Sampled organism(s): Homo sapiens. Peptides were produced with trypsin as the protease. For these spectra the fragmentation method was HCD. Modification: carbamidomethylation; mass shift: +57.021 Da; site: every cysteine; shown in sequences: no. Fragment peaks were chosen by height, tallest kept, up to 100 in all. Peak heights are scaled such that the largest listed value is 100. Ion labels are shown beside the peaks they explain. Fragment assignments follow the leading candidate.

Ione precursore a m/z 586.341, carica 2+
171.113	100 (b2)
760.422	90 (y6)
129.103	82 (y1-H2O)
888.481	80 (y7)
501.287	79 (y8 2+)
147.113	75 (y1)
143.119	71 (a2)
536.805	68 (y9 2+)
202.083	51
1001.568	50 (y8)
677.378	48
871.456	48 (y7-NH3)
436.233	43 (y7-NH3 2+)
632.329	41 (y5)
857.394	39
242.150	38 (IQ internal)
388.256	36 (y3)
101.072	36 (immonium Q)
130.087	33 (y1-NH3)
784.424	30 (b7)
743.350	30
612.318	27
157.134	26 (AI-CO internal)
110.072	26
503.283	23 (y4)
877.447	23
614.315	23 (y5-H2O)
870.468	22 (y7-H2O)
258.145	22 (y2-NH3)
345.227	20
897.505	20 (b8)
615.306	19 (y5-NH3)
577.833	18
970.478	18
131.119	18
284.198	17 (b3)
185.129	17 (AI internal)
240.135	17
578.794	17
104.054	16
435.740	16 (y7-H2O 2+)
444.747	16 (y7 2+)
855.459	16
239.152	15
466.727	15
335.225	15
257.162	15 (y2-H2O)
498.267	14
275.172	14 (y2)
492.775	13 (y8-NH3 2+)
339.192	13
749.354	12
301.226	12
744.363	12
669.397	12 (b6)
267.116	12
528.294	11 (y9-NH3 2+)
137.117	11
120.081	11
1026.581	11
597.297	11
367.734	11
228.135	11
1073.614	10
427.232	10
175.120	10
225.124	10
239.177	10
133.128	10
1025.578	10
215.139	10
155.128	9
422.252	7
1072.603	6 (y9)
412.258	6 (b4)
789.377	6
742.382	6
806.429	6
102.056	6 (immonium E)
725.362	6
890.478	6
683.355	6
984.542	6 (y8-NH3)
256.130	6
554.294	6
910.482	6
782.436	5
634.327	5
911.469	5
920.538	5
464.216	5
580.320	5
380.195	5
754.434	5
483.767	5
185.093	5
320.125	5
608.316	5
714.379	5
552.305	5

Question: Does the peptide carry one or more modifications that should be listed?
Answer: No modifications to list.

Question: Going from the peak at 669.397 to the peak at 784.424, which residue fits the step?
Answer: That is a gap of 115.027, so it matches aspartate (D) (residue mass 115.027).

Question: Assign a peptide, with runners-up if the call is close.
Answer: VAIQKEDLQK
Conf.: 0.99

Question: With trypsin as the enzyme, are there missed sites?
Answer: Count: 1. Location: after K5.